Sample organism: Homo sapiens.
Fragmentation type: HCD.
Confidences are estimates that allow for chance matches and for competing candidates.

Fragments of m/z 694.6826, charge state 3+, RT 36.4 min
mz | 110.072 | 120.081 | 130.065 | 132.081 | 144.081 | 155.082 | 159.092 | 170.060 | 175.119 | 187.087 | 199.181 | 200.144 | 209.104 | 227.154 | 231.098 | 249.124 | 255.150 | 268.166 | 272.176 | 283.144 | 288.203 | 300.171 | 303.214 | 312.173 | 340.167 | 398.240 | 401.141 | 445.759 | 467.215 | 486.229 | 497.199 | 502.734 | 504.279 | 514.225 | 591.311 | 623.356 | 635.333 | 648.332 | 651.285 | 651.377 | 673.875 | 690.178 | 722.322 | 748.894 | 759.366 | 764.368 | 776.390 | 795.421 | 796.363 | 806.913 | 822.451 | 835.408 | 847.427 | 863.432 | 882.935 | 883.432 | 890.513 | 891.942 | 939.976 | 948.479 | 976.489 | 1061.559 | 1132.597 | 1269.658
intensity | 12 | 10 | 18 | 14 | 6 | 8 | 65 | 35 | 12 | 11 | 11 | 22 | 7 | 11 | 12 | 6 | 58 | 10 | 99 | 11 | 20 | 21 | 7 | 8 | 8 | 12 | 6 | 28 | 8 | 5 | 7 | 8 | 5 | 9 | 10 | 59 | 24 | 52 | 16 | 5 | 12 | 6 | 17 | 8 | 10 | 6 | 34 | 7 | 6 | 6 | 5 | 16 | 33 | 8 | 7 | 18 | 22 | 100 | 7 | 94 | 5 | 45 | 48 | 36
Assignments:
175.119 y1 +R
288.203 y2 +L
504.279 y4 +SE
591.311 y5 +S
648.332 y6 +G
776.390 y7 +Q
847.427 y8 +A
948.479 y9 +T
1061.559 y10 +L
1132.597 y11 +A
1269.658 y12 +H
635.333 y12++
748.894 y14++ +NI
863.432 y16++ +ND
891.942 y17++ +G
300.171 b2 +WL
759.366 y7-NH3
882.935 y17-H2O++
883.432 y17-NH3++
939.976 y18-NH3++
796.363 b7-NH3
467.215 b8-NH3++
502.734 b9-NH3++
272.176 a2
209.104 int(HA)
401.141 int(GNDN)
110.072 Imm-H
159.092 Imm-W
Leading candidate: WLGNDNIHALTAQGSSELR, probability 0.99
PTMs: none
Error: -1.5 ppm
Protein: Ficolin-1 (FCN1, O00602)
Location: 187-205
Order taken from the database: W1-L2, N4-D5, N6-I7, S16-E17